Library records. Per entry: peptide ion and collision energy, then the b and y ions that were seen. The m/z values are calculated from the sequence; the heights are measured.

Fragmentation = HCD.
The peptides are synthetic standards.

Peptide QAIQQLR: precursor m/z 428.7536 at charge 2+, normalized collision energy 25
175.119 0.24 y1
200.103 0.20 b2
272.664 0.17 y4^2
288.203 0.31 y2
313.187 0.20 b3
329.206 0.21 y5^2
364.724 0.01 y6^2
416.262 0.68 y3
441.246 0.03 b4
544.320 1.00 y4
657.404 0.70 y5
728.441 0.18 y6

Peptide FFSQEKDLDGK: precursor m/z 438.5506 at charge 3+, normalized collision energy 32
147.113 0.16 y1
204.134 1.00 y2
295.144 0.08 b2
319.161 0.17 y3
338.187 0.02 y6^2
402.709 0.03 y7^2
432.245 0.17 y4
466.738 0.05 y8^2
510.254 0.51 y9^2
547.272 0.22 y5
583.788 0.22 y10^2
675.367 0.15 y6
804.410 0.21 y7
932.468 0.04 y8
1019.500 0.05 y9

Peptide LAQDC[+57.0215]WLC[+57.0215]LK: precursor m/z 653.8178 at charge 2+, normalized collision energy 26
147.113 0.17 y1
185.128 0.33 b2
260.197 0.16 y2
313.187 0.18 b3
420.228 0.54 y3
428.214 0.11 b4
440.214 0.04 y6^2
533.312 0.35 y4
561.757 1.00 y8^2
588.245 0.04 b5
597.276 0.40 y9^2
719.391 0.29 y5
774.324 0.07 b6
879.422 0.37 y6
887.408 0.07 b7
994.448 0.90 y7
1047.439 0.05 b8
1122.507 0.53 y8
1160.523 0.05 b9
1193.544 0.23 y9

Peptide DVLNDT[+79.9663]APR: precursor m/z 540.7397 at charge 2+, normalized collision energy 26
175.119 0.11 y1
215.103 0.94 b2
272.172 0.29 y2
328.187 0.18 b3
343.209 0.15 y3
377.150 0.07 y6^2
433.692 0.78 y7^2
442.230 0.07 b4
524.223 0.04 y4
639.250 0.21 y5
753.293 1.00 y6
866.377 0.90 y7

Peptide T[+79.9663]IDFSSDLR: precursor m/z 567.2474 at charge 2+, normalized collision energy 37
175.119 0.20 y1
288.203 0.96 y2
403.230 0.04 y3
490.262 0.14 y4
577.294 0.35 y5
724.362 0.72 y6
839.389 1.00 y7
952.473 0.24 y8

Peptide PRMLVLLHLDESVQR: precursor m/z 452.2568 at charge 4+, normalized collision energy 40
127.584 0.01 b2^2
175.119 0.88 y1
193.104 0.21 b3^2
201.627 0.02 y3^2
249.646 0.08 b4^2
254.161 0.95 b2
299.181 0.01 b5^2
303.178 1.00 y2
355.723 0.03 b6^2
367.177 0.03 y6^2
385.202 0.51 b3
402.246 0.39 y3
412.265 0.01 b7^2
480.794 0.28 b8^2
489.278 0.32 y4
492.249 0.48 y8^2
498.286 0.77 b4
537.336 0.04 b9^2
594.850 0.33 b10^2
597.354 0.31 b5
605.333 0.02 y10^2
618.321 0.31 y5
659.371 0.04 b11^2
702.887 0.02 b12^2
710.438 0.27 b6
733.348 0.45 y6
823.522 0.55 b7
846.432 0.43 y7
960.581 0.03 b8
983.490 0.11 y8
1096.575 0.02 y9

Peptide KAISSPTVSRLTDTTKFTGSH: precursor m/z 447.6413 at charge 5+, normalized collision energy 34
156.077 1.00 y1
200.139 0.03 b2
226.119 0.01 y6^3
243.109 0.14 y2
274.627 0.02 y5^2
300.130 0.16 y3
313.223 0.09 b3
338.674 0.06 y6^2
389.198 0.02 y7^2
400.255 0.09 b4
401.178 0.27 y4
436.248 0.01 b9^2
439.722 0.08 y8^2
455.237 0.07 y12^3
484.248 0.07 y13^3
487.287 0.21 b5
517.271 0.12 y14^3
520.286 0.01 b15^3
548.246 0.29 y5
550.953 0.09 y15^3
583.304 0.07 y16^3
676.341 0.08 y6
685.388 0.04 b7
725.868 0.03 y13^2
775.402 0.06 y14^2
777.389 0.02 y7
825.926 0.04 y15^2
878.437 0.01 y8

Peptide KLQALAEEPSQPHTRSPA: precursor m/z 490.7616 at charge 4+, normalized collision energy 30
187.108 0.04 y2
242.186 0.01 b2
274.140 0.02 y3
277.687 0.02 b5^2
334.677 0.01 y6^2
359.853 0.27 y10^3
370.245 0.05 b3
383.204 0.11 y7^2
430.241 0.02 y4
441.282 0.25 b4
447.233 0.03 y8^2
490.749 0.09 y9^2
531.289 0.06 y5
539.275 1.00 y10^2
554.366 0.26 b5
603.797 0.07 y11^2
625.403 0.20 b6
668.318 0.10 y12^2
703.837 0.08 y13^2
754.446 0.17 b7
765.400 0.27 y7
883.488 0.02 b8
893.459 0.01 y8
980.491 0.01 y9
1077.544 0.01 y10

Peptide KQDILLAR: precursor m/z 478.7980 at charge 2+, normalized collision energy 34
175.119 0.47 y1
246.156 0.09 y2
257.161 0.09 b2
359.240 0.17 y3
372.188 0.08 b3
472.324 0.31 y4
485.272 0.03 b4
585.408 0.48 y5
598.356 0.03 b5
700.435 1.00 y6
828.494 0.80 y7

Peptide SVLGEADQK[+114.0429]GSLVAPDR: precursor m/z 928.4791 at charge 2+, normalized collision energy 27
175.119 0.15 y1
187.108 0.11 b2
387.199 0.86 y3
458.236 1.00 y4
557.293 0.18 b6
672.320 0.14 b7
685.855 0.14 y12^2
778.887 0.27 y14^2
814.442 0.46 y8
835.429 0.61 y15^2
1042.516 0.13 b9
1056.580 0.18 y9
1184.638 0.16 y10
1299.654 0.32 b12
1370.702 0.31 y12
1398.722 0.25 b13
1469.759 0.13 b14
1556.766 0.16 y14

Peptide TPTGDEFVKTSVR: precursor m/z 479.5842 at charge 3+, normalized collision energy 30
175.119 0.01 y1
199.108 0.11 b2
295.685 0.15 y5^2
300.155 0.01 b3
345.219 0.05 y6^2
361.219 0.03 y3
418.753 0.03 y7^2
462.267 0.13 y4
472.204 0.05 b5
483.274 0.03 y8^2
540.788 0.03 y9^2
569.299 0.14 y10^2
590.362 1.00 y5
601.246 0.23 b6
619.822 0.33 y11^2
668.349 0.13 y12^2
689.430 0.20 y6
748.315 0.19 b7
836.499 0.07 y7
847.383 0.03 b8
965.541 0.02 y8
1080.568 0.01 y9
1137.590 0.02 y10

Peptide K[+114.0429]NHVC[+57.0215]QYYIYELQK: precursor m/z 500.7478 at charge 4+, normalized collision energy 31
147.113 0.15 y1
275.171 0.10 y2
340.684 0.09 y5^2
377.177 0.06 b5^2
388.255 0.27 y3
397.226 0.02 y6^2
441.206 0.47 b6^2
517.298 0.29 y4
522.738 0.62 b7^2
593.315 0.06 b4
604.269 0.23 b8^2
660.811 0.06 b9^2
680.361 1.00 y5
753.346 0.07 b5
793.445 0.39 y6
863.406 0.03 b12^2
881.405 0.17 b6
956.509 0.06 y7
1044.468 0.14 b7
1207.531 0.04 b8

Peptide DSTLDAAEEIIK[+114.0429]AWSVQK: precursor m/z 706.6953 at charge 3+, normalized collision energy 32
147.113 0.19 y1
203.066 0.21 b2
275.171 0.24 y2
304.114 0.22 b3
374.240 0.20 y3
417.198 0.05 b4
461.272 0.67 y4
480.767 0.14 y7^2
532.225 0.03 b5
537.309 0.22 y8^2
593.851 0.08 y9^2
603.262 0.04 b6
647.351 0.64 y5
658.372 0.05 y10^2
674.299 0.02 b7
718.388 1.00 y6
722.893 0.08 y11^2
758.412 0.12 y12^2
793.930 0.12 y13^2
803.342 0.03 b8
851.444 0.31 y14^2
907.986 0.16 y15^2
932.384 0.04 b9
958.510 0.03 y16^2
960.526 0.82 y7
1073.610 0.66 y8
1186.694 0.26 y9
1315.737 0.19 y10
1444.779 0.09 y11